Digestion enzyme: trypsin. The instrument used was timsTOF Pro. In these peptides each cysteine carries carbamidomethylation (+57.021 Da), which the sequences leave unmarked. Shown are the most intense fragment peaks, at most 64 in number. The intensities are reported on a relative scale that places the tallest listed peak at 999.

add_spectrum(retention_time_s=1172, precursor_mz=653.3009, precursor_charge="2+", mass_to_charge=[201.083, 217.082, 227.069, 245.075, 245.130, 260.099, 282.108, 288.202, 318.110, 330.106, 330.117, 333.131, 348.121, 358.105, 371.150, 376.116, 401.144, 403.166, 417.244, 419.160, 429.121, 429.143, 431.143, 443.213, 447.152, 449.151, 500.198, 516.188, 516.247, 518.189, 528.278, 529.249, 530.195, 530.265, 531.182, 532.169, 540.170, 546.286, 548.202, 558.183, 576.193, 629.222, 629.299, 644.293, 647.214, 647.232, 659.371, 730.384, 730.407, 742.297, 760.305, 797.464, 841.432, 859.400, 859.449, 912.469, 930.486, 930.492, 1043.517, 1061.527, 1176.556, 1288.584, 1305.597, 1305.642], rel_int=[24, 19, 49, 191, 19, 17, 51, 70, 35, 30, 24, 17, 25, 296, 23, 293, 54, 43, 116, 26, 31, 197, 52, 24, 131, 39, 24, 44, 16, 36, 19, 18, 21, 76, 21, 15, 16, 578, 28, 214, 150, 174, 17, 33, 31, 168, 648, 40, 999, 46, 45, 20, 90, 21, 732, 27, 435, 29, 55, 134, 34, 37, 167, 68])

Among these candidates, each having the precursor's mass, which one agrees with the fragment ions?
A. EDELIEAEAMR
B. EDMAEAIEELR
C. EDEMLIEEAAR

(B)
Totals of matched b and y ions: 3 for A, 14 for B and 3 for C.

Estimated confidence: 99%
Ion assignments: {"a2": 217.082, "b2": 245.075, "y2": 288.202, "internal-DMA": 318.110, "a3": 348.121, "b3-H2O": 358.105, "b3": 376.116, "internal-MAEA": 403.166, "y3": 417.244, "a4": 419.160, "b4-H2O": 429.143, "internal-EAIE": 443.213, "b4": 447.152, "y4-H2O": 528.278, "y4": 546.286, "a5": 548.202, "b5-H2O": 558.183, "b5": 576.193, "b6-H2O": 629.222, "prec-H2O²⁺": 644.293, "b6": 647.232, "y5": 659.371, "y6": 730.407, "y7-H2O": 841.432, "y7": 859.449, "y8-H2O": 912.469, "y8": 930.492, "y9-H2O": 1043.517, "y9": 1061.527, "y10": 1176.556, "prec": 1305.597}